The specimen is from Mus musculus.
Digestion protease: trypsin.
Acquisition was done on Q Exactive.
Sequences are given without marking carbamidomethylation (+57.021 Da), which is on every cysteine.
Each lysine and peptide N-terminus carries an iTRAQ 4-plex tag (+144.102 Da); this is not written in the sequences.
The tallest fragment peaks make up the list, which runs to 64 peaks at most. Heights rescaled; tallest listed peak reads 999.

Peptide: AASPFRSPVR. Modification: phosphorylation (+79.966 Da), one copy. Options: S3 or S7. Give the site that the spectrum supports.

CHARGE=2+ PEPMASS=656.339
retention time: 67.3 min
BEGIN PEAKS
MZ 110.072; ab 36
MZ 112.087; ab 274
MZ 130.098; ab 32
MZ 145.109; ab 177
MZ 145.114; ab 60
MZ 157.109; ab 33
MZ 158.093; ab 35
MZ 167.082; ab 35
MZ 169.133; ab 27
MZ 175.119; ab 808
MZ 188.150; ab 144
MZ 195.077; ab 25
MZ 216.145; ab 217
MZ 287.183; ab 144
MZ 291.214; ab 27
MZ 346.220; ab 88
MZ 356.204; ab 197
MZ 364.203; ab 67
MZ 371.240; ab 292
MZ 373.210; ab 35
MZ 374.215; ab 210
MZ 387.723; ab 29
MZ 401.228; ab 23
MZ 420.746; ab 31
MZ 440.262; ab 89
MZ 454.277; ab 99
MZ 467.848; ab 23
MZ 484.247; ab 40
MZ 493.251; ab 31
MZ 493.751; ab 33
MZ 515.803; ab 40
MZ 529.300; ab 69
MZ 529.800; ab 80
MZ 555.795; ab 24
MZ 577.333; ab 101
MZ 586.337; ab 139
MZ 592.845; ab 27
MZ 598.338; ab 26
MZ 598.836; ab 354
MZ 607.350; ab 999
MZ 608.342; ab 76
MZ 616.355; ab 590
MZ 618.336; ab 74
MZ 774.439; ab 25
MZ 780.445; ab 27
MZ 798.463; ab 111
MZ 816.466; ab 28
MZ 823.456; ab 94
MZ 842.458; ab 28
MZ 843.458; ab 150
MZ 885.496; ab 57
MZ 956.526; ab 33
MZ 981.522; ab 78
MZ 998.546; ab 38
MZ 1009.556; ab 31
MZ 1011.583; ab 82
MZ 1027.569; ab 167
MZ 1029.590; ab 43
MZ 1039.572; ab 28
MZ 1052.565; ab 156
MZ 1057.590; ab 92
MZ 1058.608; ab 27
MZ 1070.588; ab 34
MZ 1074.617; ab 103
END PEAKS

Compatible with b3 at 374.215, b6++ at 387.723 and b5 at 618.336: S7. Not compatible: S3. AASPFRS[Phospho]PVR, modified at S7.

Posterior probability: 0.99
Fragment annotation:
607.35: prec-H3PO4++
175.12: y1
371.24: y3
112.09: R-NH3 immonium
216.15: b1
374.22: b3
356.20: b3-H2O
145.11: cleaved tag
843.46: b7-H3PO4
188.15: a1
287.18: b2
440.26: y4-H3PO4
346.22: a3
618.34: b5
998.55: y9-H3PO4
158.09: y1-NH3
157.11: y1-H2O
420.75: y7-H3PO4++
387.72: b6++
1039.57: b9-H3PO4
774.44: b6
401.23: int PFR